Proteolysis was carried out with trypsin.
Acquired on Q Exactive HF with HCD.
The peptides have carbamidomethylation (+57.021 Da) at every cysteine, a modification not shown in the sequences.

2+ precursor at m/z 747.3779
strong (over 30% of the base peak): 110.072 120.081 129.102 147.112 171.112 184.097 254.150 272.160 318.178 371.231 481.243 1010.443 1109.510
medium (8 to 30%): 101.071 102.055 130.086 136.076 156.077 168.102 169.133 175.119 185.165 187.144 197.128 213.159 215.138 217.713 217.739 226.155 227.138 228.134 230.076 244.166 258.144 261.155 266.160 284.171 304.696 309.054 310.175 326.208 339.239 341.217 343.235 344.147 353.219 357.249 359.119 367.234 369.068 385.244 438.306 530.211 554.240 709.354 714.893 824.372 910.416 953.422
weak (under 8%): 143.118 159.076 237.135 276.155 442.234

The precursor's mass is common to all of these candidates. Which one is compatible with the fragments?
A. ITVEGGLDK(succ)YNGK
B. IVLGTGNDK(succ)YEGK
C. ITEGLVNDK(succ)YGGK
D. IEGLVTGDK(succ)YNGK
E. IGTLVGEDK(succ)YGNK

Which one? E, IGTLVGEDK(succ)YGNK. Matched b and y ions: 6 for A, 4 for B, 3 for C, 5 for D and 12 for E.

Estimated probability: 0.99
Explained peaks:
m/z 102.055: imm. E
m/z 129.102: y1-H2O
m/z 130.086: y1-NH3
m/z 136.076: imm. Y
m/z 143.118: a2
m/z 147.112: y1
m/z 159.076: internal GT
m/z 171.112: b2
m/z 185.165: internal LV-CO
m/z 187.144: internal TL-CO
m/z 197.128: internal TL-H2O
m/z 213.159: internal LV
m/z 215.138: internal TL
m/z 244.166: a3
m/z 254.150: b3-H2O
m/z 261.155: y2
m/z 272.160: b3
m/z 318.178: y3
m/z 344.147: internal DK(succ)
m/z 357.249: a4
m/z 367.234: b4-H2O
m/z 371.231: internal GTLV
m/z 385.244: b4
m/z 481.243: y4
m/z 530.211: internal GEDK(succ)
m/z 709.354: y5
m/z 824.372: y6
m/z 953.422: y7
m/z 1010.443: y8
m/z 1109.510: y9